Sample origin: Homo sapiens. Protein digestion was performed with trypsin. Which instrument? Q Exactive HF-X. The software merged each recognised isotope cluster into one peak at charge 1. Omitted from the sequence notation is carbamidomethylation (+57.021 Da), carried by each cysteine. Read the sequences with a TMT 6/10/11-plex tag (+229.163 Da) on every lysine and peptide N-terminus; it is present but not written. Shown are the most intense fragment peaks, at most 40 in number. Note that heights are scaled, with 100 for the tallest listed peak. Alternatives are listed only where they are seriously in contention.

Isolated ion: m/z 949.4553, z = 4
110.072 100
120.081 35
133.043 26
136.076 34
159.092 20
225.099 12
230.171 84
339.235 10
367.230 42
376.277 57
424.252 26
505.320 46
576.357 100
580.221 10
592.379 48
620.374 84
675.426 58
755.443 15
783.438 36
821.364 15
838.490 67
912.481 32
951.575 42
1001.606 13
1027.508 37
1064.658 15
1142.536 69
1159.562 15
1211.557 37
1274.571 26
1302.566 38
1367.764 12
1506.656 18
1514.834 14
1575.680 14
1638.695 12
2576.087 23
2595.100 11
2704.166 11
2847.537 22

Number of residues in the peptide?
28 residues long.

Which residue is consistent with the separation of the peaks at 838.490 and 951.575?
Gap: 113.085 | Match: leucine or isoleucine (L/I) | Residue mass: 113.084

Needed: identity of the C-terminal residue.
Lysine [K].

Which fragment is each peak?
y1 +K 376.277, y2 +E 505.320, y3 +A 576.357, y4 +V 675.426, y5 +Y 838.490, y6 +L 951.575, y7 +L 1064.658, b1 +H 367.230, b2 +G 424.252, b4 +PV 620.374, b5 +Y 783.438, b6 +E 912.481, b7 +D 1027.508, b8 +D 1142.536, b9 +C 1302.566, b11 +FG 1506.656, b20-H2O 2576.087, a1 339.235, a4 592.379, a5 755.443, a9 1274.571, internal-SH 225.099, imm. H 110.072, imm. F 120.081, imm. C(cam) 133.043, imm. Y 136.076, imm. W 159.092, tag ion 230.171

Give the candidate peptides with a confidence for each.
HGPVYEDDCFGCLSWSHSETHLLYVAEK
Confidence in the match: confident